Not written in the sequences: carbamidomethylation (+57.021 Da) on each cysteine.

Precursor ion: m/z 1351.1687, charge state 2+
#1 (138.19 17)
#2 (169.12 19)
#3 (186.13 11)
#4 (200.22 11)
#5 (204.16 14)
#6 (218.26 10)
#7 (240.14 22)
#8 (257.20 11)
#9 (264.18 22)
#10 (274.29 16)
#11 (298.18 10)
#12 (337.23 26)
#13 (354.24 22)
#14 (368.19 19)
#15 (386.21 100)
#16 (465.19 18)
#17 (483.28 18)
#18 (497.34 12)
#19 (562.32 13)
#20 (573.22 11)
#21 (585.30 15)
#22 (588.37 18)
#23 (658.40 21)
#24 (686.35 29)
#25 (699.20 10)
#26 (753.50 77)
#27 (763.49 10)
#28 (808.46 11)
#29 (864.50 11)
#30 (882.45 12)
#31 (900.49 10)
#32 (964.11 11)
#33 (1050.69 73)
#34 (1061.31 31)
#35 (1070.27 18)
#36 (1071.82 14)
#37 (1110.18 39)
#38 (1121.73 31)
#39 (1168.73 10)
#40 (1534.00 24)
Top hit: no peptide assigned
Precursor neutral mass: 2700.323 Da

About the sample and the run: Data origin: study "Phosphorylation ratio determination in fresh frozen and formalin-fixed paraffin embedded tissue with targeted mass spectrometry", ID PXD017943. Source species: Homo sapiens. The instrument used was Orbitrap Fusion Lumos. Fragment masses are of low resolution, good to about 0.5 m/z.